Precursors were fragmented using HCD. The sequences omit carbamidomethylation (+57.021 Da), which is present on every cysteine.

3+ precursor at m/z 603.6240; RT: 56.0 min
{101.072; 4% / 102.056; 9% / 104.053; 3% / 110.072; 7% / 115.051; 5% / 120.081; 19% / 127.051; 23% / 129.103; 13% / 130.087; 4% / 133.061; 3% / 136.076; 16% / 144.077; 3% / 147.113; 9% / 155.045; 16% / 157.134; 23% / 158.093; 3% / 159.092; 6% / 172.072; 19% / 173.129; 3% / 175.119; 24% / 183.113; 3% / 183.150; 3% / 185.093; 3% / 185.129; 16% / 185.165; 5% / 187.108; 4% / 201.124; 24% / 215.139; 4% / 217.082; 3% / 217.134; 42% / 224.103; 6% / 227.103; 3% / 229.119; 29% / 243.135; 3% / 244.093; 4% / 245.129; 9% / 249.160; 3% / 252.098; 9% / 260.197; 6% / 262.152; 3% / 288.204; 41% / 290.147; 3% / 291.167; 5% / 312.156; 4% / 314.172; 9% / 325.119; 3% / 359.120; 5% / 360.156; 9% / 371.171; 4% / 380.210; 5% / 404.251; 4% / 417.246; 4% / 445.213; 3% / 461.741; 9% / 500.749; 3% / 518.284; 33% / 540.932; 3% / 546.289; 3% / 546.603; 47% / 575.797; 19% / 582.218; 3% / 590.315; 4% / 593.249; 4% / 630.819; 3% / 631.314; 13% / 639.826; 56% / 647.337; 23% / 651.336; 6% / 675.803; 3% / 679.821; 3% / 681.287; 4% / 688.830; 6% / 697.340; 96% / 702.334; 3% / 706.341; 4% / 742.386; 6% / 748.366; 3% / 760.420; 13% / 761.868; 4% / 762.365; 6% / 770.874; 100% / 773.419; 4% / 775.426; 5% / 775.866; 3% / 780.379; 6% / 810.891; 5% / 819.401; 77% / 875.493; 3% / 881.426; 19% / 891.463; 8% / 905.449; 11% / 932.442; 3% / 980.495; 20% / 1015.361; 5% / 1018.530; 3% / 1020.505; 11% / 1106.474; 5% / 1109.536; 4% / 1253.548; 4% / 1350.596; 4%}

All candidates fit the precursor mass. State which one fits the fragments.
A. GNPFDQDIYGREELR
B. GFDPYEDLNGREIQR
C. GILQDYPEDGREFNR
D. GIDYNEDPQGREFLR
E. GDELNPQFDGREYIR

Candidate A. Matched b and y ions by option: 13 for A, 1 for B, 1 for C, 3 for D and 2 for E.

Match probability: 0.99
Marked peaks:
175.119,y1
288.204,y2
417.246,y3
546.289,y4
380.210,y6²⁺
461.741,y7²⁺
518.284,y8²⁺
575.797,y9²⁺
639.826,y10²⁺
697.340,y11²⁺
770.874,y12²⁺
819.401,y13²⁺
546.603,y13³⁺
172.072,b2
158.093,y1-NH3
742.386,y6-NH3
905.449,y7-NH3
1018.530,y8-NH3
630.819,y10-H2O²⁺
631.314,y10-NH3²⁺
688.830,y11-NH3²⁺
761.868,y12-H2O²⁺
762.365,y12-NH3²⁺
810.891,y13-NH3²⁺
155.045,b2-NH3
252.098,b3-NH3
144.077,a2
201.124,internal-DI-CO
215.139,internal-EL-CO
217.134,internal-PF-CO
229.119,internal-DI
243.135,internal-EL
244.093,internal-DQ
245.129,internal-PF
359.120,internal-DQD
360.156,internal-PFD
101.072,immonium Q
102.056,immonium E
120.081,immonium F
136.076,immonium Y